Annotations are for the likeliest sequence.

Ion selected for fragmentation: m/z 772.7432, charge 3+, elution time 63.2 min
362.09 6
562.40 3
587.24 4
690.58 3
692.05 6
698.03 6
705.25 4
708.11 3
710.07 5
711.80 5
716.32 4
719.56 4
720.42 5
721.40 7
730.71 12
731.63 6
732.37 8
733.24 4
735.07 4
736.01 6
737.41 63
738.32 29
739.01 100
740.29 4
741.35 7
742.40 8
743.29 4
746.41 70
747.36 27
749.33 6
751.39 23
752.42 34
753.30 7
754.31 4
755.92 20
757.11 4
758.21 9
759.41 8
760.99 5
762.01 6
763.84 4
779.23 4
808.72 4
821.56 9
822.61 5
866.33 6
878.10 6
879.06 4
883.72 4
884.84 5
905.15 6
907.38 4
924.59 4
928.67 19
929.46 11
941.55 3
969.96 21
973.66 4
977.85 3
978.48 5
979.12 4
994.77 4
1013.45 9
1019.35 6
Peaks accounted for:
  587.24 y5
  924.59 y8
  821.56 y14^2+
  878.10 y15^2+
  928.67 y16^2+
  362.09 b3
  746.41 b7
  747.36 b7 isotope
Rank 1: (pyro)-QLHVTLAYHFQASHLPTLEK - 90%
Modifications: cyclisation to pyroglutamate on the N-terminus
Precursor mass error: +0.7 ppm

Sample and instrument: Protease used: trypsin. The peptide ions were fragmented by CID. Fragments were measured at unit resolution, so match them within 0.5 m/z.